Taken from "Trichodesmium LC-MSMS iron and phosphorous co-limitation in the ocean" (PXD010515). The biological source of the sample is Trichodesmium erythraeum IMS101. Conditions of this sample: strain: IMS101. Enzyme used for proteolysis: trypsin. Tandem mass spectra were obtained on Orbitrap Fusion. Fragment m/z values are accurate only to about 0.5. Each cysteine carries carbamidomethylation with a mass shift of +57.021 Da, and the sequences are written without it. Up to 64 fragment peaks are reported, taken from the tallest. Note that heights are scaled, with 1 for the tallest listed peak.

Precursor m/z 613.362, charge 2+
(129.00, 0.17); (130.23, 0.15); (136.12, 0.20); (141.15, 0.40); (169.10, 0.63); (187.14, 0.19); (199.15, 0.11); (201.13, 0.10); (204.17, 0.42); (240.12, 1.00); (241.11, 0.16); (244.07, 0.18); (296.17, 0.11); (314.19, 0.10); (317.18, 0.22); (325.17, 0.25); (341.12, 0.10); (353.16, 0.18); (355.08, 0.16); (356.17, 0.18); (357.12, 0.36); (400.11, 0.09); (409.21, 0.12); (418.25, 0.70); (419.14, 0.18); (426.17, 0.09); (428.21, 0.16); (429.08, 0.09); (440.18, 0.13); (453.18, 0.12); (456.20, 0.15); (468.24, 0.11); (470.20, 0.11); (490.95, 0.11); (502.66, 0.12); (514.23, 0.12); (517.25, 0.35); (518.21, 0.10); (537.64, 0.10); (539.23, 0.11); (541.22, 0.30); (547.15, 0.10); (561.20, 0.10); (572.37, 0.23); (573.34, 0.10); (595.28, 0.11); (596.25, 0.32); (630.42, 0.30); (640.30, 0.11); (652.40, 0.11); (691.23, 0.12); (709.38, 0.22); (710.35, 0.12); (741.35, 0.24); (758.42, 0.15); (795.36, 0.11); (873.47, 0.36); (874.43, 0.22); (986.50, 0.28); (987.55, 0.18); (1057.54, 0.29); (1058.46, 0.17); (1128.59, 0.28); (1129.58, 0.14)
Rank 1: PAAIDQLVTLGK [almost certain, 99%]
PTMs: none | Molecular formula: C55H96N14O17 | Backbone bonds with an ion: 10 of 11 | Protein: Signal recognition particle protein (ffh, Q111T7) | Protein positions: 141-152 | Organism: Trichodesmium erythraeum | Measured neutral mass: 1224.709 Da | Residues whose order the peaks leave open: G11-K12
Annotated peaks: 129.00: y1-H2O | 141.15: a2 | 169.10: b2 | 204.17: y2 | 240.12: b3 | 317.18: y3 | 325.17: a4 | 353.16: b4 | 418.25: y4 | 419.14: y4 isotope | 440.18: a5 | 468.24: b5 | 517.25: y5 | 518.21: y5 isotope | 596.25: b6 | 630.42: y6 | 709.38: b7 | 710.35: b7 isotope | 758.42: y7 | 873.47: y8 | 874.43: y8 isotope | 986.50: y9 | 987.55: y9 isotope | 1057.54: y10 | 1058.46: y10 isotope | 1128.59: y11 | 1129.58: y11 isotope